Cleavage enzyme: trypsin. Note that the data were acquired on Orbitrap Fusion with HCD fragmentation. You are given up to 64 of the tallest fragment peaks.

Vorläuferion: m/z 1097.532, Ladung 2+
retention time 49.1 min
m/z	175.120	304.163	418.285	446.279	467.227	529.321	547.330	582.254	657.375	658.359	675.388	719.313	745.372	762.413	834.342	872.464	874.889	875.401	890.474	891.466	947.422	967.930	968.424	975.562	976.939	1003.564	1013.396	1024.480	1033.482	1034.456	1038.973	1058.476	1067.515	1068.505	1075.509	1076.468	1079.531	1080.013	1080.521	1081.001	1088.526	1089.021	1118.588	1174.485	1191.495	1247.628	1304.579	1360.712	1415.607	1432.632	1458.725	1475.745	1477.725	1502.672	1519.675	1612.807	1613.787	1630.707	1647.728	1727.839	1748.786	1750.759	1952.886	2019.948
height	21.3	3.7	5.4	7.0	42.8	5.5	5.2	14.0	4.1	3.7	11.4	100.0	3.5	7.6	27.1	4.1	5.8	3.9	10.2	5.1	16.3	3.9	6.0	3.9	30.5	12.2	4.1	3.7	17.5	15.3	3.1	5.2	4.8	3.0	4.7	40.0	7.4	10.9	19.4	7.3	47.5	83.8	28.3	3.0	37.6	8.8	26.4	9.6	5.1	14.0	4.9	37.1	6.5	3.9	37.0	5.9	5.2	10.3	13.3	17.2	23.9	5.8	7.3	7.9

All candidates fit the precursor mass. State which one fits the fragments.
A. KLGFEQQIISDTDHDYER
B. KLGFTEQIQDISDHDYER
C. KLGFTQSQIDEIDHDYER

Final answer: C, KLGFTQSQIDEIDHDYER.

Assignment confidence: near certain, 99%
Assignments: 719.31 [y5+], 1089.02 [precursor-NH3++], 1088.53 [precursor-H2O++], 467.23 [y3+], 1076.47 [y8+], 1191.50 [y9+], 1475.75 [b13+], 1519.68 [y12+], 976.94 [y16++], 1118.59 [b10+], 834.34 [y6+], 1304.58 [y10+], 1748.79 [y14+], 175.12 [y1+], 1033.48 [y17++], 1727.84 [b15+], 947.42 [y7+], 1432.63 [y11+], 582.25 [y4+], 1647.73 [y13+], 1003.56 [b9+], 675.39 [b6+], 1630.71 [y13-NH3+], 890.47 [b8+], 1360.71 [b12+], 1247.63 [b11+], 2019.95 [b17+], 762.41 [b7+], 1952.89 [y16+], 446.28 [b4+], 968.42 [y16-NH3++], 1612.81 [b14+], 874.89 [y14++], 529.32 [b5-H2O+], 418.29 [a4+], 547.33 [b5+], 1415.61 [y11-NH3+], 1458.73 [b13-NH3+], 872.46 [b8-H2O+], 657.38 [b6-H2O+], 967.93 [y16-H2O++], 975.56 [a9+], 304.16 [y2+], 1024.48 [y17-H2O++], 658.36 [b6-NH3+], 1174.49 [y9-NH3+]